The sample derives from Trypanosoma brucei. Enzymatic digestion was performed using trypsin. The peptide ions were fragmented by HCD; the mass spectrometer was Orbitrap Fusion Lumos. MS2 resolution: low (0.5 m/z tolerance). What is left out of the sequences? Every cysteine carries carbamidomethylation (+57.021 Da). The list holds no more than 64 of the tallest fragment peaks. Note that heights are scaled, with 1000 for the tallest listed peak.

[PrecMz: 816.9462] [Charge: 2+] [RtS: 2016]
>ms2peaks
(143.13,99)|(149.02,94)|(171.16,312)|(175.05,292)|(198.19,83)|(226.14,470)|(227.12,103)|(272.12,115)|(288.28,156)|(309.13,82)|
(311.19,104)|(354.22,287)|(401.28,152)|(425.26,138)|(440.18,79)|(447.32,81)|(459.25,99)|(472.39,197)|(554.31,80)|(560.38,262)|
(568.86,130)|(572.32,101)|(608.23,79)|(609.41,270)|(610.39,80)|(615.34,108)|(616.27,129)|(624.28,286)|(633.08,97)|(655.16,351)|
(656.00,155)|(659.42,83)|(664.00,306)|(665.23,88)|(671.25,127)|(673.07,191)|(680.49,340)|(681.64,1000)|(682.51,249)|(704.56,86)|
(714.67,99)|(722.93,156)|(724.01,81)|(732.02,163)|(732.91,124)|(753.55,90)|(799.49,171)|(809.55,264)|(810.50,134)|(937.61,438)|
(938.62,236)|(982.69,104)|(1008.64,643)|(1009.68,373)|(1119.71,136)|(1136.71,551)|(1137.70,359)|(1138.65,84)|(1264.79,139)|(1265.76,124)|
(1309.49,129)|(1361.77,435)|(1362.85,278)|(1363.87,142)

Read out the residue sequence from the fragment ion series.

The precursor appears at m/z 816.9462 with charge 2+; its neutral mass is 1631.878 Da.

y ladder from the C-terminus, baseline water + proton = 19.018:
y1 175.05: +156.03 = R
y2 288.28: +113.23 = L/I
y3 401.28: +113.00 = L/I
y4 472.39: +71.11 = A
y5 609.41: +137.02 = H
y6 680.49: +71.08 = A
y7 809.55: +129.06 = E
y8 937.61: +128.06 = K/Q
y9 1008.64: +71.03 = A
y10 1136.71: +128.07 = K/Q
y11 1264.79: +128.08 = K/Q
y12 1361.77: +96.98 = P
From: last y ion; to: whole peptide (MH+); difference: 271.12 = a gap, perhaps D + R

b ions in order from the N-terminus, measured from a proton (1.007):
b2 171.16: +170.15 = a gap, perhaps A + V, or G + L/I
b3 272.12: +100.96 = T

These steps get as far as [gap 170.15]TP(K/Q)(K/Q)A(K/Q)EAHALLR, leaving the gaps open. L stands for leucine or isoleucine, which have the same mass.

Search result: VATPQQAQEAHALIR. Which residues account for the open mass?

170.15 = VA (calculated 170.106)
Calculated mass 1631.874 Da; observed 1631.878 Da.

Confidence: very strong, 99%
Fragment matches: y1 +R = 175.05, y2 +I = 288.28, y3 +L = 401.28, y4 +A = 472.39, y5 +H = 609.41, y6 +A = 680.49, y7 +E = 809.55, y8 +Q = 937.61, y9 +A = 1008.64, y10 +Q = 1136.71, y10²⁺ = 568.86, y11 +Q = 1264.79, y11²⁺ = 633.08, y12 +P = 1361.77, y12²⁺ = 681.64, y13²⁺ +T = 732.02, b2 +VA = 171.16, b3 +T = 272.12, b6-NH3 = 608.23, a2 = 143.13, y5 isotope = 610.39, y7 isotope = 810.50, y8 isotope = 938.62, y9 isotope = 1009.68, y10 isotope = 1137.70, y11 isotope = 1265.76, y12 isotope = 1362.85